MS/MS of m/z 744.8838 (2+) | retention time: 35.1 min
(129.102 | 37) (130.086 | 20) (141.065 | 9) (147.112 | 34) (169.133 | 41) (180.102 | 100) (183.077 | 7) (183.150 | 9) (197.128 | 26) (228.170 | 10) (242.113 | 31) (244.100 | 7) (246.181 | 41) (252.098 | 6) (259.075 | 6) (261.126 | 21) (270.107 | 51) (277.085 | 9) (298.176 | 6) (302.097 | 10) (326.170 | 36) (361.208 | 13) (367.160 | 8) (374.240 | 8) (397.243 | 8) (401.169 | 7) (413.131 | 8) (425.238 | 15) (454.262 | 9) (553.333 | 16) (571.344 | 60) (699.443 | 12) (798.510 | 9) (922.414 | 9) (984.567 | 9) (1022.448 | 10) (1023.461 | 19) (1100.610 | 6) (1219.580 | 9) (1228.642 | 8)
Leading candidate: IM[Oxidation]EN[Deamidated]GEVKPLDVK
Conf.: 0.95
Elemental formula: C64H109N15O23S | Theoretical neutral mass: 1487.7541 Da | Backbone bonds with an ion: 8 of 12 | Source protein: Co-chaperonin GroES (groES, B4EXE3) | Species: Proteus mirabilis | Order not fixed by the main ion series: I1-M2, E3-N4, G5-E6, P9-L10
Matched peaks: {"y1": 147.11, "y2": 246.18, "y3": 361.21, "y5": 571.34, "y6": 699.44, "y7": 798.51, "y9": 984.57, "y11": 1228.64, "b2": 261.13, "y1-H2O": 129.10, "y1-NH3": 130.09, "y2-H2O": 228.17, "y5-H2O": 553.33, "b2-CH4SO": 197.13, "b3-CH4SO": 326.17, "int(EN[Deamidated]G)": 302.10, "int(N[Deamidated]GEV)": 401.17, "int(PLDV)": 425.24, "int(EVKP)": 454.26}

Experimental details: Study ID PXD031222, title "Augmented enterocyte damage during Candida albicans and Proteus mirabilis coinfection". Organisms in this study: Candida albicans and Proteus mirabilis HI4320. Experimental condition: strain: HI4320; medium: KBM cell culture medium; treatment: none (unconditioned medium); time: 5 h. The peptides come from proteins digested with trypsin. Spectra were acquired on Q Exactive HF.